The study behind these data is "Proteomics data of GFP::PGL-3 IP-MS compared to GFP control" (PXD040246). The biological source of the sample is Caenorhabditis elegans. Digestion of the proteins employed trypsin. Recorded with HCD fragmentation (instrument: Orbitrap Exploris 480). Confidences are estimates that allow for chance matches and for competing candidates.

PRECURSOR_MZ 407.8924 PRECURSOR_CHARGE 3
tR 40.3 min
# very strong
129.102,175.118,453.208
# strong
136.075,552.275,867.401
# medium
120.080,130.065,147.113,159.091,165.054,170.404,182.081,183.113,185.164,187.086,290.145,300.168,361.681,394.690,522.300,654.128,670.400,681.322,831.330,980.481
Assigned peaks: immonium Y at 136.075, immonium W at 159.091, y1 at 175.118, y2 at 290.145, int. LW at 300.168, y3 at 453.208, y4 at 552.275, b5 at 670.400, y5 at 681.322, y6 at 867.401, y7 at 980.481
Possible identities:
1. IKLWEVYDR (confidence 99%)
Formula: C58H88N14O15; Precursor mass error: +0.0 ppm; Intensity explained: 60%; Cleavages seen: 7 of 8; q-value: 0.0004; Observed mass: 1220.655 Da; Stretches of unproven order: I1-K2